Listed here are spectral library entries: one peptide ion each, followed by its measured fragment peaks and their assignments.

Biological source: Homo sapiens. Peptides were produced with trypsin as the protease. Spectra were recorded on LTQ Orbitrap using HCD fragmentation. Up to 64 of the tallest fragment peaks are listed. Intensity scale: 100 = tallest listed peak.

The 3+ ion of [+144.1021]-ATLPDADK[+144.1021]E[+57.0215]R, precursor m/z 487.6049
101.0876 7
127.0866 11
141.1021 7
145.1077 24
145.1133 9
158.0924 7 y_1-NH3
163.1172 5
167.0928 11
175.1189 19 y_1
216.1489 7 b_1
228.1836 8
291.2150 75
301.2000 6
308.7231 6
317.1948 48 b_2
334.1853 6
348.2362 7
358.2594 7
362.2521 12
370.2574 9
378.2490 13
386.2545 9
388.2678 100
396.7301 7
402.2493 11
402.2835 8 a_3
405.2591 6
410.2267 77 y_5(2+)
415.2375 9
416.2255 9
429.2213 17
430.2797 8 b_3
444.2626 16
459.2694 5 internal-ADK[+144.1021]
465.2473 7
465.2829 6
473.2475 26
476.3310 27
481.9221 8 p-NH3(3+)
500.2561 6
513.2791 6
516.2651 21 y_7(2+)
518.2681 12
519.3021 6
538.2789 7
551.8196 7
552.3225 18
552.8246 20
558.3370 6
586.3316 7
589.4159 12
610.3398 5
633.3818 8 y_3
642.3621 13 b_5
647.3107 37
653.3568 7
653.8544 9
658.8454 12
659.3478 14
667.3655 10
675.3429 7
718.4594 8
731.4538 8
746.3800 7
Estimated confidence: fairly high